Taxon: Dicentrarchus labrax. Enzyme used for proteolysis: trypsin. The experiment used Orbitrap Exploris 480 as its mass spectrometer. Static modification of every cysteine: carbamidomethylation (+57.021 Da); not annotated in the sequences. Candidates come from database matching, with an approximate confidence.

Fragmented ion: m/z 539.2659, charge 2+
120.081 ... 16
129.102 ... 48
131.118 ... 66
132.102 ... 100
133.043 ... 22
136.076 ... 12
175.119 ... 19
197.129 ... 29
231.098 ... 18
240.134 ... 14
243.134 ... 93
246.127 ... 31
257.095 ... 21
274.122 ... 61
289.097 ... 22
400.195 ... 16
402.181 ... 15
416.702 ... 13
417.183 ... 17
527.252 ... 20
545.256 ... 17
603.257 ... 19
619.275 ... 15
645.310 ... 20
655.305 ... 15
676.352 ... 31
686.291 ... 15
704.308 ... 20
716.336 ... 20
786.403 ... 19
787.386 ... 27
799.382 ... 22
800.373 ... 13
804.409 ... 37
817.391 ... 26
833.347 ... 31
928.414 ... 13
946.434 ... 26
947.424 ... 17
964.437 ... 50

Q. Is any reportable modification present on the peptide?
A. No modifications to list.

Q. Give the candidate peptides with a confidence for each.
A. ICQKDATEL
Posterior probability: 0.99
Other possibilities: -

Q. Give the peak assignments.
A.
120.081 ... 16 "?"
129.102 ... 48 "?"
131.118 ... 66 "?"
132.102 ... 100 "y1"
133.043 ... 22 "immonium C(cam)"
136.076 ... 12 "?"
175.119 ... 19 "?"
197.129 ... 29 "?"
231.098 ... 18 "TE internal"
240.134 ... 14 "?"
243.134 ... 93 "y2-H2O"
246.127 ... 31 "a2"
257.095 ... 21 "?"
274.122 ... 61 "b2"
289.097 ... 22 "CQ internal"
400.195 ... 16 "b7-H2O++"
402.181 ... 15 "b3"
416.702 ... 13 "?"
417.183 ... 17 "?"
527.252 ... 20 "?"
545.256 ... 17 "?"
603.257 ... 19 "?"
619.275 ... 15 "?"
645.310 ... 20 "b5"
655.305 ... 15 "?"
676.352 ... 31 "y6"
686.291 ... 15 "?"
704.308 ... 20 "?"
716.336 ... 20 "b6"
786.403 ... 19 "y7-H2O"
787.386 ... 27 "y7-NH3"
799.382 ... 22 "b7-H2O"
800.373 ... 13 "b7-NH3"
804.409 ... 37 "y7"
817.391 ... 26 "b7"
833.347 ... 31 "?"
928.414 ... 13 "b8-H2O"
946.434 ... 26 "b8"
947.424 ... 17 "y8-NH3"
964.437 ... 50 "y8"

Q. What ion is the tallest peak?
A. That's y1 at m/z 132.102, in other words the last residue (L), charge 1+.

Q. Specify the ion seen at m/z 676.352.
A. The signal at m/z 676.352 corresponds to y6, namely the last 6 residues (KDATEL), charge 1+.

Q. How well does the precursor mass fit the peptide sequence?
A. Referenced to the computed m/z of 539.2659, the error is 0.0 ppm.

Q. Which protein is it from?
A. C-type lectin domain-containing protein (LOC127366840, A0A8C4DX03), residues 205 to 213.